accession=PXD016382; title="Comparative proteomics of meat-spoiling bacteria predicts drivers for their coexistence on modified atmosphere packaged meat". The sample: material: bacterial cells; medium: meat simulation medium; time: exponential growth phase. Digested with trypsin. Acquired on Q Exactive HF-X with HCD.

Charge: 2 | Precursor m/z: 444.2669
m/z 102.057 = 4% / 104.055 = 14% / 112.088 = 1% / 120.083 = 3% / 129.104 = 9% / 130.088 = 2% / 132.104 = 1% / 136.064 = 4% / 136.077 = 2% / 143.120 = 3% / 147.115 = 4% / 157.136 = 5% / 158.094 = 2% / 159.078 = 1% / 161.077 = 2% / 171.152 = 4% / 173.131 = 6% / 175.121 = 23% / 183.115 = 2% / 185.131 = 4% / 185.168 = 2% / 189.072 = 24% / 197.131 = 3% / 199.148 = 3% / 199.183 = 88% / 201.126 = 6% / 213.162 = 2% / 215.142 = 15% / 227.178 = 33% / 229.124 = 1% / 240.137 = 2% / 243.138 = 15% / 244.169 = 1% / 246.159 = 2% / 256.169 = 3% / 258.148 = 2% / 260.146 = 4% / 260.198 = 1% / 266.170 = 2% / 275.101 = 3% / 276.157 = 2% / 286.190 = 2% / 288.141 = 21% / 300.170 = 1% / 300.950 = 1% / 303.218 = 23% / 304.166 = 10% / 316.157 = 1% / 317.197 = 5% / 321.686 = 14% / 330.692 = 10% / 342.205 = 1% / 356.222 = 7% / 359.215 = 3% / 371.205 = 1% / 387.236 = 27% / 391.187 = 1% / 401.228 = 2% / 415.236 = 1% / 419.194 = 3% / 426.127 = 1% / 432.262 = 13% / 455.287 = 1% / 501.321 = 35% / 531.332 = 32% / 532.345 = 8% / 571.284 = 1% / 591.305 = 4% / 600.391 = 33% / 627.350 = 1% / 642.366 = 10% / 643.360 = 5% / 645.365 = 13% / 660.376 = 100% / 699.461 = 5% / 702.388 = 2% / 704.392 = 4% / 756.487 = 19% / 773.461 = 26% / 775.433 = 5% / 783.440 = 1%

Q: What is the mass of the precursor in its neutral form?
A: 886.519 Da, where the mass equals 2 times (m/z − 1.00728).

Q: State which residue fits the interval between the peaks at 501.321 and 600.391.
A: Taking the difference yields 99.070, in agreement with valine (V), residue mass 99.068.

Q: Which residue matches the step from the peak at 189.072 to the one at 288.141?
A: Observed difference: 99.069. Matching residue: valine (V). Residue mass: 99.068.

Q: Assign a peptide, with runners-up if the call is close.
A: {"MGVVLAAAR": "confident"}

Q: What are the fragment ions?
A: [(175.121, "y_1"), (246.159, "y_2"), (317.197, "y_3"), (501.321, "y_5"), (600.391, "y_6"), (699.461, "y_7"), (756.487, "y_8"), (189.072, "b_2"), (288.141, "b_3"), (158.094, "y_1-17"), (300.170, "y_3-17"), (371.205, "y_4-17"), (161.077, "a_2"), (260.146, "a_3"), (256.169, "internal GVV"), (104.055, "M immonium"), (112.088, "R-17 immonium")]

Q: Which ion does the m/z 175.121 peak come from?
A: m/z 175.121 is due to y_1, that is, the last residue (R), charge 1+.

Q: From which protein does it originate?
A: Cof-type HAD-IIB family hydrolase (CKN69_07005, A0A2R8A337, Carnobacterium divergens), residues 137 to 145; it is shared, with other genes numbering 1.